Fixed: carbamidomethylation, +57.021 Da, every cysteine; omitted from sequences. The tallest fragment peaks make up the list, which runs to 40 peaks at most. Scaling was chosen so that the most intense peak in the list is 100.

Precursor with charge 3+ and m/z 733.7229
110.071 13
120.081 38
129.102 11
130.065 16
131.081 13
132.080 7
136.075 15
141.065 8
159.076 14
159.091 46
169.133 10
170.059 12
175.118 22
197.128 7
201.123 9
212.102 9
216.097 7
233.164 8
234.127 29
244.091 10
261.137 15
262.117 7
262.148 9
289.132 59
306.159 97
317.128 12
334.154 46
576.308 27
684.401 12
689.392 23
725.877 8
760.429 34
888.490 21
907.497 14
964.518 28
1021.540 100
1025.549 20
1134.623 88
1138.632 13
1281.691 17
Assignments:
| m/z | ion |
|---|---|
| 175.12 | y1 |
| 684.40 | y6 |
| 888.49 | y8 |
| 1025.55 | y9 |
| 1138.63 | y10 |
| 159.08 | b2 |
| 141.07 | b2-H2O |
| 212.10 | b3-H2O |
| 131.08 | a2 |
| 110.07 | imm H |
| 120.08 | imm F |
Candidate: ASAGDIATFNILHGFPEALVR - 90%
Calculated mass: 2198.1484 Da | Error: -0.7 ppm | Intensity explained: 19% | Bond coverage: 6 of 20 | Species: Phaeodactylum tricornutum | Order not fixed by the main ion series: A1-S2, A3-I11, G14-F15, P16-V20

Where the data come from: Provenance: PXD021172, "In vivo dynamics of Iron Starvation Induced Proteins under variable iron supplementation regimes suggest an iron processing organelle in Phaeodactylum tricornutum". Taxon: Phaeodactylum tricornutum. Peptides were generated by digestion with trypsin. The instrument in this experiment was Q Exactive Plus.